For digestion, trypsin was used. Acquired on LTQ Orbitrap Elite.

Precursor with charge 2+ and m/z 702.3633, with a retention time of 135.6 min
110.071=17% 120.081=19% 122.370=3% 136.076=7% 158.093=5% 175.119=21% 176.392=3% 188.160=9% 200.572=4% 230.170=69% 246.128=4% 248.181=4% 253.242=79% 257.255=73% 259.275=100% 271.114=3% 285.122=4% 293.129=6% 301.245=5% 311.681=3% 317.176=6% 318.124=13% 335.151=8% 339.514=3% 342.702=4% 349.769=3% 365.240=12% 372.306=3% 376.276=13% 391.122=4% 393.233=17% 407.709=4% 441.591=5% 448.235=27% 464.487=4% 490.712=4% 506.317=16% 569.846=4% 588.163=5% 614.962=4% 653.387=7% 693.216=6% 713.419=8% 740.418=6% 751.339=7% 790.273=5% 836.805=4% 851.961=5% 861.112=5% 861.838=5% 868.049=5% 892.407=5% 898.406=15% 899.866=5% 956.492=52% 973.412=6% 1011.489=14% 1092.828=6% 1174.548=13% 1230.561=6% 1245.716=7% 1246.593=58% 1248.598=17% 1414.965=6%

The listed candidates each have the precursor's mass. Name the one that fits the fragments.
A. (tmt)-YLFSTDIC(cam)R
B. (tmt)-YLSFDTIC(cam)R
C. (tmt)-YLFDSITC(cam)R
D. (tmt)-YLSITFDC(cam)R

Candidate A: (tmt)-YLFSTDIC(cam)R.

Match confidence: firm
Ion assignments: 120.08 imm. F, 136.08 imm. Y, 158.09 y1-17, 175.12 y1, 230.17 cleaved tag, 318.12 y2-17, 335.15 y2, 365.24 a1, 393.23 b1, 448.24 y3, 506.32 b2, 653.39 b3, 740.42 b4, 751.34 y6, 898.41 y7, 956.49 b6, 1011.49 y8